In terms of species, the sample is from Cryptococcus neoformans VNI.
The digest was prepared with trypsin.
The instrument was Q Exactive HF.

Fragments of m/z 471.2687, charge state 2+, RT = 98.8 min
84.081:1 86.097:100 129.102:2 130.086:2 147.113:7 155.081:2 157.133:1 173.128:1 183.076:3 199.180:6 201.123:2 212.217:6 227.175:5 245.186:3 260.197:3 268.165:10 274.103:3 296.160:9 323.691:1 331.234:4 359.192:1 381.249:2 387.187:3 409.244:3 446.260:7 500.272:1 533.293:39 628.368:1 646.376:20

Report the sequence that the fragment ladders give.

The precursor at m/z 471.2687, charge 2+, has a neutral mass of 940.523 Da.

y-ion series, C-terminus onward, starting at 19.018 (water plus a proton):
y1 147.113: +128.095 = K
y2 260.197: +113.084 = L/I
y3 331.234: +71.037 = A
y4 446.260: +115.026 = D
y5 533.293: +87.033 = S
y6 646.376: +113.083 = L/I
Final y -> MH+: 295.15 = residues not identified by this step

Start at 1.007 (a proton) and follow the b series from the N-terminus:
b? 183.076: +182.069 = residues not identified by this step
b? 296.160: +113.084 = L/I
b? 409.244: +113.084 = L/I

What the steps support is [182.069 Da]LLSDALK; they leave the rest open. Each L may be isoleucine.

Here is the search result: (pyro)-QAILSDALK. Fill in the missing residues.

182.069: (pyro)-QA, 182.069 by calculation
The peptide's calculated mass is 940.523 Da.

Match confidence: 0.99
Fragment ions:
| m/z | ion |
|---|---|
| 147.113 | y1 +K |
| 260.197 | y2 +L |
| 331.234 | y3 +A |
| 446.260 | y4 +D |
| 533.293 | y5 +S |
| 646.376 | y6 +L |
| 323.691 | y6^2+ |
| 183.076 | b2 +(pyro)-QA |
| 296.160 | b3 +I |
| 409.244 | b4 +L |
| 129.102 | y1-18 |
| 130.086 | y1-17 |
| 628.368 | y6-18 |
| 155.081 | a2 |
| 268.165 | a3 |
| 381.249 | a4 |
| 173.128 | internal LS-28 |
| 199.180 | internal IL-28 |
| 201.123 | internal LS |
| 227.175 | internal IL |
| 274.103 | internal SDA |
| 387.187 | internal LSDA |
| 84.081 | imm K-17 |
| 86.097 | imm L/I |